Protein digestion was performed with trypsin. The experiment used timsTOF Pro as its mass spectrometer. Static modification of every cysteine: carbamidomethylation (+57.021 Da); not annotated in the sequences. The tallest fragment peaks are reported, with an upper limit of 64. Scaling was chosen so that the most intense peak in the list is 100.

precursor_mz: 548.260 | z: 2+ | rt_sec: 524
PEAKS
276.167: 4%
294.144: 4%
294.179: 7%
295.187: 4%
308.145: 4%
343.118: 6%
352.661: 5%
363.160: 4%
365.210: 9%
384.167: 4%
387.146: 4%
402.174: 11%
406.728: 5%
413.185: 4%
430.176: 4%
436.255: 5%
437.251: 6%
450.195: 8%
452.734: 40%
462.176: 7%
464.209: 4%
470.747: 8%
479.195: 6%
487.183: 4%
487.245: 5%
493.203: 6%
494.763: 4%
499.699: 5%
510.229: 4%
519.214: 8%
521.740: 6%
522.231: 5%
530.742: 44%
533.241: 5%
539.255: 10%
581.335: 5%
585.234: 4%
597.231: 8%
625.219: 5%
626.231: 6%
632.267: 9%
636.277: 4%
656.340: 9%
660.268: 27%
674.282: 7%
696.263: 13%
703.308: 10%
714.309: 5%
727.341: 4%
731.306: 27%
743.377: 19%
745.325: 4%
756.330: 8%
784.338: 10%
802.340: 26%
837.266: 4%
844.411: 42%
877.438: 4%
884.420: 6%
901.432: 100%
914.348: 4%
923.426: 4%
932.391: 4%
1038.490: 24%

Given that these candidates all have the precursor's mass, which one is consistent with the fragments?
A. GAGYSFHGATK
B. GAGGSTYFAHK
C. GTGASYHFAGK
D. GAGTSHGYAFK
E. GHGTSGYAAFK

GHGTSGYAAFK (E). Matched b and y ions: 1 for A, 1 for B, 2 for C, 4 for D and 10 for E.

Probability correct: 0.99
Identified fragments: 276.167 [y2-H2O+]; 294.179 [y2+]; 365.210 [y3+]; 436.255 [y4+]; 479.195 [b6-H2O+]; 539.255 [precursor-H2O++]; 656.340 [y6+]; 660.268 [b7+]; 703.308 [a8+]; 731.306 [b8+]; 743.377 [y7+]; 784.338 [b9-H2O+]; 802.340 [b9+]; 844.411 [y8+]; 884.420 [y9-NH3+]; 901.432 [y9+]; 1038.490 [y10+]